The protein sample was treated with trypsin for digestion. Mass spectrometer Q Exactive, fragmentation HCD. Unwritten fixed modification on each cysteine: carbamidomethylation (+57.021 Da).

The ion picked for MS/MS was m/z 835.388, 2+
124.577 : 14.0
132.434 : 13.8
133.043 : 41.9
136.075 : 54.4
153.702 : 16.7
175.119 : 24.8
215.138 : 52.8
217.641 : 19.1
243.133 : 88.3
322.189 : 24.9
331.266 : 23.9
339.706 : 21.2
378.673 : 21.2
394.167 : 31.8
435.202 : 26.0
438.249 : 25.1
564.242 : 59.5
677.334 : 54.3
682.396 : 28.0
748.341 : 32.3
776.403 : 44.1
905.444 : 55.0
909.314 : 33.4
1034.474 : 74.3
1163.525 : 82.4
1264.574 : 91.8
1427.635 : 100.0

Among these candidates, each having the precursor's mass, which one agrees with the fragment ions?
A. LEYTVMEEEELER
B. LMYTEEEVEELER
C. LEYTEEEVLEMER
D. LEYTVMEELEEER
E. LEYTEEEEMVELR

The peptide is LEYTEEEVLEMER (C).

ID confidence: secure
What each peak is:
1427.635: y11
1264.574: y10
243.133: b2
1163.525: y9
1034.474: y8
564.242: y4
905.444: y7
136.075: imm Y
677.334: y5
215.138: a2
776.403: y6
435.202: y3
175.119: y1